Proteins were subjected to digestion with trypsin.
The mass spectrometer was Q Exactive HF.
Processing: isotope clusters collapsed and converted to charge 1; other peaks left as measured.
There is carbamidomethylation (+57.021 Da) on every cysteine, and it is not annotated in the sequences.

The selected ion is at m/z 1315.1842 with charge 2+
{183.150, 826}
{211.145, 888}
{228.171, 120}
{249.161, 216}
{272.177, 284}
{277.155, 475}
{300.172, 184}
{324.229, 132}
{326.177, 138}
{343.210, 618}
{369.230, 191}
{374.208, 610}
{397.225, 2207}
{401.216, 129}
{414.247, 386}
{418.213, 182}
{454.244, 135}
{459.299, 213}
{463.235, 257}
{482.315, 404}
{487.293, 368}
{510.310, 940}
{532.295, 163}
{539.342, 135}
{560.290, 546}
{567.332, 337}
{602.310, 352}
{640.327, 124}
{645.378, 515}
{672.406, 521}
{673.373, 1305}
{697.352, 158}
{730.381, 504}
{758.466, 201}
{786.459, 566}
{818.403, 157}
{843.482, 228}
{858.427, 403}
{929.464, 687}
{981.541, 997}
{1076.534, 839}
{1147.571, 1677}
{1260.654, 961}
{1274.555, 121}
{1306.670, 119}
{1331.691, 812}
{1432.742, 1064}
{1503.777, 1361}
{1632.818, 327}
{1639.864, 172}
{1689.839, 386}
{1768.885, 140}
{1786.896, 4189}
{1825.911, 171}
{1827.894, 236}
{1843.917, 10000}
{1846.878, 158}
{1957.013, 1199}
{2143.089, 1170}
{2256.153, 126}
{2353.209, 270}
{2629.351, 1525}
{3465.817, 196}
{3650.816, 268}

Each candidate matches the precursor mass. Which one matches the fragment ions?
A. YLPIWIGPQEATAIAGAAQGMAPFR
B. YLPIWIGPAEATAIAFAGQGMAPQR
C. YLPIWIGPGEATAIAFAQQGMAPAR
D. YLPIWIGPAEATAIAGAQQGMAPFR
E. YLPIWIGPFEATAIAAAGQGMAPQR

YLPIWIGPGEATAIAFAQQGMAPAR (C).

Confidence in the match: high
Fragment matches: 183.15 [int LP-CO] | 211.15 [int LP] | 249.16 [a_2+] | 272.18 [int IW-CO] | 277.16 [b_2+] | 300.17 [int IW] | 324.23 [int LPI] | 343.21 [y_3+] | 374.21 [b_3+] | 397.23 [y_4-NH3+] | 414.25 [y_4+] | 454.24 [int WIGP] | 459.30 [a_4+] | 487.29 [b_4+] | 510.31 [int LPIW] | 567.33 [int PIWIG] | 602.31 [y_6+] | 645.38 [a_5+] | 673.37 [b_5+] | 758.47 [a_6+] | 786.46 [b_6+] | 843.48 [b_7+] | 858.43 [y_8+] | 929.46 [y_9+] | 1076.53 [y_10+] | 1147.57 [y_11+] | 1260.65 [y_12+] | 1306.67 [precursor-NH3++] | 1331.69 [y_13+] | 1432.74 [y_14+] | 1503.78 [y_15+] | 1632.82 [y_16+] | 1689.84 [y_17+] | 1768.89 [y_18-H2O+] | 1786.90 [y_18+] | 1825.91 [y_19-H2O+] | 1843.92 [y_19+] | 1957.01 [y_20+] | 2143.09 [y_21+] | 2256.15 [y_22+] | 2353.21 [y_23+] | 2629.35 [precursor+]